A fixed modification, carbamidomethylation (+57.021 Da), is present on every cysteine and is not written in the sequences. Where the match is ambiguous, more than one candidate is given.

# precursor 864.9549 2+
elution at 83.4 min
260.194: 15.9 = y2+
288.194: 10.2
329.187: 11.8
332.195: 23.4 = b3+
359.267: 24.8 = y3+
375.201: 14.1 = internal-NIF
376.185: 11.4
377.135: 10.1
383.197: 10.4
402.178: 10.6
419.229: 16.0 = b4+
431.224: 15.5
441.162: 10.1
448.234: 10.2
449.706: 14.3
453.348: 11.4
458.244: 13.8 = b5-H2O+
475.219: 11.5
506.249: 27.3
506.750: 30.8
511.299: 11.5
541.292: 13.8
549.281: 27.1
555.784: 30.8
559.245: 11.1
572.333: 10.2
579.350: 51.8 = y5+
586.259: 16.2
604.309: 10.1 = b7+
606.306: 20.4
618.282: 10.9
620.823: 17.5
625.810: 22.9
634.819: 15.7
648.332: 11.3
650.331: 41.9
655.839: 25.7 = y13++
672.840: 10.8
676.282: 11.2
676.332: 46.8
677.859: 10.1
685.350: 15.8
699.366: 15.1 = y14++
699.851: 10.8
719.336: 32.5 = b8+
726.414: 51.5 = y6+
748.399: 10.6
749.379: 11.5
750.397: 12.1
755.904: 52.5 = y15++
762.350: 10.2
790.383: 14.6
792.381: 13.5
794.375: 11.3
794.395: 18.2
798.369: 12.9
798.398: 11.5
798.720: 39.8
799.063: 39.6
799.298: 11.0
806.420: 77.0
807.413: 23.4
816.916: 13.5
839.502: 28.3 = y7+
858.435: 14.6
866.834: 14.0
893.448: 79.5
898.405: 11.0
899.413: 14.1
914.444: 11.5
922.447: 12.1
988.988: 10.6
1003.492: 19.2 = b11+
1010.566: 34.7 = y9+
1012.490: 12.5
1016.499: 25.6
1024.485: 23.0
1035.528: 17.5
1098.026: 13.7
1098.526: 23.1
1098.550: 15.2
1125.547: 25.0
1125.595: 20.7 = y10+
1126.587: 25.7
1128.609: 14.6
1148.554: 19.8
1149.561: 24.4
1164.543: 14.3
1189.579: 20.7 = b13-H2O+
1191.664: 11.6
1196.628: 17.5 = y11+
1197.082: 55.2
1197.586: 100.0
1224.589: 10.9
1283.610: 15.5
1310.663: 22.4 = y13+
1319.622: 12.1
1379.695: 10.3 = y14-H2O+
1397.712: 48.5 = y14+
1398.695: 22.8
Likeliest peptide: FALSGGADGNIFGYVIK
Conf.: 99%
Precursor mass error: +4.0 ppm | Bond coverage: 11 of 16 | Measured neutral mass: 1727.895 Da | Stretches of unproven order: F1-A2, G9-N10, G13-Y14, I16-K17

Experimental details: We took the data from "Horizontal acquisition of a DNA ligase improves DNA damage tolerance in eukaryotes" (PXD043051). The sample was prepared from Adineta vaga. Recorded for this sample: material: whole animal soluble protein extract. Cleaved with trypsin. Mass spectrometer used: timsTOF Pro.